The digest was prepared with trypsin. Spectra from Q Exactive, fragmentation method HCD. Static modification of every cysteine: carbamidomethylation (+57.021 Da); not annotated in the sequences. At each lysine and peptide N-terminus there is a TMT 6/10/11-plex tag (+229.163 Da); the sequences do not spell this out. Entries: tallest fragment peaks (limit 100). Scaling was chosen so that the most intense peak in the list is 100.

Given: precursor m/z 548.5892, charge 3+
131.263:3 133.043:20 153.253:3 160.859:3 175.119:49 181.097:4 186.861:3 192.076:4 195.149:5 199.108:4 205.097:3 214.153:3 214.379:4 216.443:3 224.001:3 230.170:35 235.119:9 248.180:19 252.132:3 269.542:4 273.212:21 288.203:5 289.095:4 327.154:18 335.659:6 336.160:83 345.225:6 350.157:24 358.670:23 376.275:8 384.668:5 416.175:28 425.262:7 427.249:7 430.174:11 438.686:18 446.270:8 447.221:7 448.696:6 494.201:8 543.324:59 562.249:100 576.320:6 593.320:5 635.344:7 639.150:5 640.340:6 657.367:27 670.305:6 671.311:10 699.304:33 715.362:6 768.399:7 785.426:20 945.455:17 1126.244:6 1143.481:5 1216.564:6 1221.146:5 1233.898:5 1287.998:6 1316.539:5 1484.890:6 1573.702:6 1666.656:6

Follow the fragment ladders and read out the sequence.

From precursor m/z 548.5892 and charge 3+, the neutral mass comes to 1642.746 Da.

Here is the y series, read from the C-terminus and starting from water plus a proton (19.018):
y1 175.119: +156.101 = R
y3 345.225: +170.106 = possibly A + V, or G + L/I
y4 446.270: +101.045 = T
y5 543.324: +97.054 = P
y6 657.367: +114.043 = N
y7 785.426: +128.059 = Q
y8 945.455: +160.029 = C(+57.02)
Going from the last y ion to the whole peptide (MH+): 698.30 = a gap, not read here

b ions in order from the N-terminus, measured from a proton (1.007):
b2 447.221: +446.214 = possibly C(+57.02) + G, after taking off the terminal +229.16
b3 562.249: +115.028 = D
b4 699.304: +137.055 = H

What the steps support is (446.214 Da)DHCQNPT(170.106 Da)R; they leave the rest open.

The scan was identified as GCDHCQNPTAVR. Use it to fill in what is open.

The gap of 446.214 is [TMT6plex]-GC[Carbamidomethyl], calculated 446.215.
The gap of 170.106 is AV, calculated 170.106.
The whole peptide comes to 1642.751 Da, against 1642.746 measured.

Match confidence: high, 99%
Assigned peaks: b3 = 562.249; y5 = 543.324; y1 = 175.119; intact tag = 230.170; b4 = 699.304; y6 = 657.367; b4++ = 350.157; y7 = 785.426; Imm-C(cam) = 133.043; y8 = 945.455; b5++ = 430.174; a4 = 671.311; y4 = 446.270; b6++ = 494.201; y7-NH3 = 768.399; b2 = 447.221; y3 = 345.225; y6-NH3 = 640.340; int. PT = 199.108; int. CQ = 289.095; int. PT-H2O = 181.097